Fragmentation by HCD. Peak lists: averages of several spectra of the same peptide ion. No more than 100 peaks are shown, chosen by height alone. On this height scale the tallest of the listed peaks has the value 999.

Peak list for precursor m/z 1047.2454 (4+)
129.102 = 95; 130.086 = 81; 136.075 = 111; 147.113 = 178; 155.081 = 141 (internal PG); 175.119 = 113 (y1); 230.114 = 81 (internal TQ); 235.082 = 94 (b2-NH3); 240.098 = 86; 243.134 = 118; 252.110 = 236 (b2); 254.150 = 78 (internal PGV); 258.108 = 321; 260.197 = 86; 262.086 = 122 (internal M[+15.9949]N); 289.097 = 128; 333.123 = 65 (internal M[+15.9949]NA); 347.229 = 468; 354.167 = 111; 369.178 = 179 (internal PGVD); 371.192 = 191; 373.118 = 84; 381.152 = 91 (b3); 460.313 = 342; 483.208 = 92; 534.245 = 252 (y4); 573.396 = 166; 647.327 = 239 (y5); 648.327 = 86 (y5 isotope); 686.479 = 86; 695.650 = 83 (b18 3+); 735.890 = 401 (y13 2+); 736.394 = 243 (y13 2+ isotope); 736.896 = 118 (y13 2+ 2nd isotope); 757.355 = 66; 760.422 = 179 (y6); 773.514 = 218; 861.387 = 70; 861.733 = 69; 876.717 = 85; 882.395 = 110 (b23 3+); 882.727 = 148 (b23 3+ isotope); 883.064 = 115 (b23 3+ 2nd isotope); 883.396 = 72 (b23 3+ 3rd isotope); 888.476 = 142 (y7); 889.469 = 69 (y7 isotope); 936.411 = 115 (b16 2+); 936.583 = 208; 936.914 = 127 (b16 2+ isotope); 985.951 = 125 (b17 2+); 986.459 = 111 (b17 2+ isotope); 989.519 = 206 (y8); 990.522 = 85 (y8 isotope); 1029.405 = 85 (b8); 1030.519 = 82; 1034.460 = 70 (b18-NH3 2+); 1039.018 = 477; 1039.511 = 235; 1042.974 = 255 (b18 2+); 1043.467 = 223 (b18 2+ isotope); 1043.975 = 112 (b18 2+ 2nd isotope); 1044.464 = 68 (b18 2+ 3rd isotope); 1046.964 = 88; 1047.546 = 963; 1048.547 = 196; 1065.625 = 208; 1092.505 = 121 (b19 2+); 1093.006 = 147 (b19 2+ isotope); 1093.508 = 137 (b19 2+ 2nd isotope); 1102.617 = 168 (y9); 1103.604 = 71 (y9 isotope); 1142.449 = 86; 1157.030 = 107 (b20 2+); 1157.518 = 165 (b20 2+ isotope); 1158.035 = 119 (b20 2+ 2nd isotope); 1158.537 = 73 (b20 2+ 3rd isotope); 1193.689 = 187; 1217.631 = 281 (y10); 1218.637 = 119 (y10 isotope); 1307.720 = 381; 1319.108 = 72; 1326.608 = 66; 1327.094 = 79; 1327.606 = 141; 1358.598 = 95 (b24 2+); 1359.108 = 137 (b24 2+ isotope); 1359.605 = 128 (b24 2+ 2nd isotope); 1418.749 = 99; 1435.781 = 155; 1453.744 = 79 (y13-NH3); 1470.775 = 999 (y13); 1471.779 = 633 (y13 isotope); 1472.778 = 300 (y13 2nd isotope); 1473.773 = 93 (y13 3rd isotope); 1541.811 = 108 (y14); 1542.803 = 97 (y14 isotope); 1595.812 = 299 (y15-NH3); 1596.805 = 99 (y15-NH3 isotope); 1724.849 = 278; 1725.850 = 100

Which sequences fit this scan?
NHEEEM[+15.9949]KDLRNVSTGDVNVEM[+15.9949]NAAPGVDLTQLLNNMR
Confidence: 0.99

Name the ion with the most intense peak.
The ion y13 accounts for m/z 1470.775: the last 13 residues (PGVDLTQLLNNMR), charge 1+.